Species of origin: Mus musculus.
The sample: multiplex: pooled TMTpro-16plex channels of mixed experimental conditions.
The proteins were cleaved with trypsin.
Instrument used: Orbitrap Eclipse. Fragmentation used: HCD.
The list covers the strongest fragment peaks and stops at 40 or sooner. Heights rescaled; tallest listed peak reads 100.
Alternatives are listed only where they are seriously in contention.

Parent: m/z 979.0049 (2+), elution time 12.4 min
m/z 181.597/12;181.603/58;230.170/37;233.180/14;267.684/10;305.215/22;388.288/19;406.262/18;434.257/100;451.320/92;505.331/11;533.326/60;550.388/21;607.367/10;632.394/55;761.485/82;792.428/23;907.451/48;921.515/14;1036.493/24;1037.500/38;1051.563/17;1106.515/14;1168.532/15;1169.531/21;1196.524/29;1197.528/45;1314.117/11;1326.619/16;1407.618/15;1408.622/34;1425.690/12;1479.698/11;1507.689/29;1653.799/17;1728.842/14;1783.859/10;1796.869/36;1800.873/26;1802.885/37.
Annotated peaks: 451.320 = y1 | 550.388 = y2 | 761.485 = y4 | 921.515 = y5 | 434.257 = b1 | 533.326 = b2 | 632.394 = b3 | 792.428 = b4 | 907.451 = b5 | 1036.493 = b6 | 1196.524 = b7 | 1407.618 = b9 | 406.262 = a1 | 505.331 = a2 | 1168.532 = a7 | 305.215 = cleaved tag | 1169.531 = a7 isotope
Plausible peptides:
- [TMTpro]-EVVC[Carbamidomethyl]DEC[Carbamidomethyl]PNVK[TMTpro] (prob. 0.99)
Modified residues: a TMTpro tag on the N-terminus, carbamidomethylation on C4, carbamidomethylation on C7 and a TMTpro tag on K11
Molecular formula: C70[13C]14H139N17[15N]4O27S2
Precursor error: +0.5 ppm
Matched intensity: 55%
Cleavages seen: 9 of 10
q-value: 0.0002
Taxon: Mus musculus
Precursor neutral mass: 1955.995 Da
Peptide ends: one end was not made by the enzyme
Stretches of unproven order: P8-N9